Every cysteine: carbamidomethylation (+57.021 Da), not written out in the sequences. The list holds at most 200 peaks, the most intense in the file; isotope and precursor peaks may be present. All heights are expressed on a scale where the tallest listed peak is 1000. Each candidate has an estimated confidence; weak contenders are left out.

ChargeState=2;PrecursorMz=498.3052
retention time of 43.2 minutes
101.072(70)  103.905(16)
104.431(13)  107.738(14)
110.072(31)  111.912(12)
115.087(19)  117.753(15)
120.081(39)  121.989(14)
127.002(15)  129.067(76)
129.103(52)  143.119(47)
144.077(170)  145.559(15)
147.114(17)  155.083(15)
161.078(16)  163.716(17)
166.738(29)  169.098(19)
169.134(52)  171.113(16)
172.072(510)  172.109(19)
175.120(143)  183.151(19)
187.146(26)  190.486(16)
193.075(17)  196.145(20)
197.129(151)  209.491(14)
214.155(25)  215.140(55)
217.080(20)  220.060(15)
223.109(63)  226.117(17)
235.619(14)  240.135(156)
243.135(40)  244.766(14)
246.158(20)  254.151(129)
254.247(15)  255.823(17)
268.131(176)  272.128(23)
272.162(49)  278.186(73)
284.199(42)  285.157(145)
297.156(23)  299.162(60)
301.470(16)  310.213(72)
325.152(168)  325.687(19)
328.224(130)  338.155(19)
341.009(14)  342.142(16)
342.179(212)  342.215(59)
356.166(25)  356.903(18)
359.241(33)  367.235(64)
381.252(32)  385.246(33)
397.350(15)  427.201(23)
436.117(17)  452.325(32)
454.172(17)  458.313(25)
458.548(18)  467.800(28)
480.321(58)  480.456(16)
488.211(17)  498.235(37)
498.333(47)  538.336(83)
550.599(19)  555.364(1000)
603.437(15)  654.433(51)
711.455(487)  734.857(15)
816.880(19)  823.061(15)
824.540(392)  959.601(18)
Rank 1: (carb)-QLGVPVIAR
Certainty: secure, 99%
Alternative assignments: none
Molecular formula: C44H78N14O12 | Mass error: +3.5 ppm | Share of listed intensity explained: 70% | Cleavages seen: 8 of 8 | Species: Homo sapiens | Precursor neutral mass: 994.596 Da | Order taken from the database: none
Labelled peaks: imm Q at 101.072, int(LG-CO) at 143.119, a1 at 144.077, int(VP-CO) at 169.134, int(LG) at 171.113, b1 at 172.072, y1 at 175.120, int(VP) at 197.129, y2 at 246.158, int(GVP) at 254.151, b2-NH3 at 268.131, y5 2+ at 278.186, int(VIA) at 284.199, b2 at 285.157, int(PVI) at 310.213, b3-NH3 at 325.152, b3 at 342.179, y3-NH3 at 342.215, y3 at 359.241, int(LGVP) at 367.235, int(PVIA) at 381.252, y4 at 458.313, y5-NH3 at 538.336, y5 at 555.364, y6 at 654.433, y7 at 711.455, y8 at 824.540

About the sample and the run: In terms of species, the sample is from Homo sapiens. Conditions of this sample: clinical group: histologically normal; time: adult; material: heart; extract: basic reversed-phase peptide fractionation; method: basic reversed-phase fractionation, LTQ Orbitrap Velos; fraction: 24. Peptides were generated by digestion with trypsin. Fragmented using HCD.